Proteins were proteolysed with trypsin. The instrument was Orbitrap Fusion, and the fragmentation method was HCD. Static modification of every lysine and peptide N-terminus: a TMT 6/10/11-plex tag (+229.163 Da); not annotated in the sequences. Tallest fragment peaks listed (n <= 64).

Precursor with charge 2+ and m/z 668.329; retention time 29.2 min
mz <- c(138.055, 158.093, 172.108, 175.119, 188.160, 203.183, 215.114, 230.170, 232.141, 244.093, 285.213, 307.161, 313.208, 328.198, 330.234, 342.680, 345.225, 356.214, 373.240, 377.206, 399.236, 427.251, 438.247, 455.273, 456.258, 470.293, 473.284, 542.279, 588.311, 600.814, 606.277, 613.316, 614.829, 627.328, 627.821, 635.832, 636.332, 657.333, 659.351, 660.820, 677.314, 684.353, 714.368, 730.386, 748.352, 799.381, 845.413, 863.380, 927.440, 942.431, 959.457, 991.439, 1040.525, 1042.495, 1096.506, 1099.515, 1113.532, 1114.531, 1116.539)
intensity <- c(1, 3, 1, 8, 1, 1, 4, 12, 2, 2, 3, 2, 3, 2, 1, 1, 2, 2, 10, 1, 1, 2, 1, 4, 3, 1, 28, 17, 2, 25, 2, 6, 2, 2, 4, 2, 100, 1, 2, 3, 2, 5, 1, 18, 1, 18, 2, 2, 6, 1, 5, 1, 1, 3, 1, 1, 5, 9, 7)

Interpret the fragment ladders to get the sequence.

From precursor m/z 668.329 and charge 2+, the neutral mass comes to 1334.643 Da.

y fragments, read from the C-terminus, starting with one water and one proton (19.018):
y1 175.119: +156.101 = R
y2 232.141: +57.022 = G
y3 345.225: +113.084 = L/I
y4 473.284: +128.059 = Q
y5 588.311: +115.027 = D
y6 659.351: +71.040 = A
y7 730.386: +71.035 = A
y8 845.413: +115.027 = D
y9 959.457: +114.044 = N
Gap between the last y ion and the whole peptide (MH+): 376.19 = M(+15.99) with the terminal +229.16

b ions, from the N-terminus, starting at a proton (1.007):
b1 377.206: +376.199 = M(+15.99) with the terminal +229.16
b3 606.277: +229.071 = a mass that would fit D + N
b4 677.314: +71.037 = A
b5 748.352: +71.038 = A
b6 863.380: +115.028 = D
b7 991.439: +128.059 = Q
Whole peptide (MH+, less water) minus the last b ion: 326.20 = residues left unassigned

With a calculated mass of 1334.645 Da, M[Oxidation]NDAADQLGR is the matched peptide. The mass differences alone cannot distinguish L from I.

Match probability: 99%
Explained peaks:
- 158.093: y1-NH3
- 175.119: y1
- 215.114: y2-NH3
- 230.170: intact tag
- 232.141: y2
- 328.198: y3-NH3
- 345.225: y3
- 377.206: b1
- 427.251: b2-CH4SO
- 455.273: y4-H2O
- 456.258: y4-NH3
- 473.284: y4
- 542.279: b3-CH4SO
- 588.311: y5
- 606.277: b3
- 613.316: b4-CH4SO
- 636.332: prec-CH4SO 2+
- 659.351: y6
- 677.314: b4
- 684.353: b5-CH4SO
- 730.386: y7
- 748.352: b5
- 799.381: b6-CH4SO
- 845.413: y8
- 863.380: b6
- 927.440: b7-CH4SO
- 942.431: y9-NH3
- 959.457: y9
- 991.439: b7
- 1040.525: b8-CH4SO